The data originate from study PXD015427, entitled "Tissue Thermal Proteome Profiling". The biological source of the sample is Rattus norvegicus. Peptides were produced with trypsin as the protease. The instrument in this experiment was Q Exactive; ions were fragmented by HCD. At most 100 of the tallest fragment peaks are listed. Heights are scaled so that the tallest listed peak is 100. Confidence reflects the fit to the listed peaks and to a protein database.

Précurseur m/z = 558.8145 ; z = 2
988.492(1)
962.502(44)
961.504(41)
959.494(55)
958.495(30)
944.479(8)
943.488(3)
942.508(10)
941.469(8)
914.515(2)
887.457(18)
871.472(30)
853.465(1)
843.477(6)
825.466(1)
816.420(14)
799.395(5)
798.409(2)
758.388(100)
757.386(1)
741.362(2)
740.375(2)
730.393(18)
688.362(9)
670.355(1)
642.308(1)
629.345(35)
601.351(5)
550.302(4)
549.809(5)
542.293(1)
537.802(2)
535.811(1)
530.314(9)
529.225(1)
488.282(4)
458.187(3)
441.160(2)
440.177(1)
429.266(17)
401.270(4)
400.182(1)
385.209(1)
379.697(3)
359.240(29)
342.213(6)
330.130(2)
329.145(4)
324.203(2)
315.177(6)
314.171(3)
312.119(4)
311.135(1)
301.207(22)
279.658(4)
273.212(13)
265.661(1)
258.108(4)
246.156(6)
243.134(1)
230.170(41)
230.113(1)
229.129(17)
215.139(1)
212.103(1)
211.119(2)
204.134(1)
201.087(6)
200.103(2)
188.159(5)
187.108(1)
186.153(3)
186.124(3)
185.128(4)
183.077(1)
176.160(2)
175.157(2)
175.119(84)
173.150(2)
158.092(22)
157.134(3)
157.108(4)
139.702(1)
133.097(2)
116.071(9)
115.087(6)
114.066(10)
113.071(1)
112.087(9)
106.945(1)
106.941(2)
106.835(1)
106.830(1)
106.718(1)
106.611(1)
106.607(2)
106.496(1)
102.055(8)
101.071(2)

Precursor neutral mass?
Neutral mass: 1115.614 Da; formula: (m/z − 1.00728) × 2.

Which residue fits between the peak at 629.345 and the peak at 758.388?
Difference 129.043, in line with glutamate (E) (residue mass 129.043).

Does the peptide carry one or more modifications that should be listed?
Yes. To be listed: a TMT 6/10/11-plex tag on the N-terminus.

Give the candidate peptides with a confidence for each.
[+229.1629]-AQEAELAR
ID confidence: 99%
Other candidates: n/a

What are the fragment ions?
{"y1": 175.119, "y2": 246.156, "y3": 359.240, "y4": 488.282, "y6": 688.362, "y7": 816.420, "b1": 301.207, "b2": 429.266, "b4": 629.345, "b5": 758.388, "b6": 871.472, "b7": 942.508, "y1-H2O": 157.108, "y1-NH3": 158.092, "y2-NH3": 229.129, "y3-NH3": 342.213, "y5-NH3": 542.293, "y6-H2O": 670.355, "y7-H2O": 798.409, "y7-NH3": 799.395, "b5-H2O": 740.375, "b5-NH3": 741.362, "b6-H2O": 853.465, "a1": 273.212, "a2": 401.270, "a3": 530.314, "a4": 601.351, "a5": 730.393, "a6": 843.477, "a7": 914.515, "precursor-H2O^2+": 549.809, "precursor-NH3^2+": 550.302, "int. LA-CO": 157.134, "int. EA-H2O": 183.077, "int. LA": 185.128, "int. EA": 201.087, "int. EL-CO": 215.139, "int. QE-CO": 230.113, "int. EL": 243.134, "int. QE": 258.108, "int. QEA-H2O": 311.135, "int. EAE-H2O": 312.119, "int. AEL": 314.171, "int. QEA": 329.145, "int. EAE": 330.130, "int. AELA": 385.209, "int. QEAE": 458.187, "immonium Q": 101.071, "immonium E": 102.055, "immonium R-NH3": 112.087, "intact tag": 230.170}

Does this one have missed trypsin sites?
Zero.

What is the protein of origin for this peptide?
C-type lectin domain family 2 member D2 (Clec2d2, A4KWA5), residues 142 to 149; number of other genes with the same peptide: 3.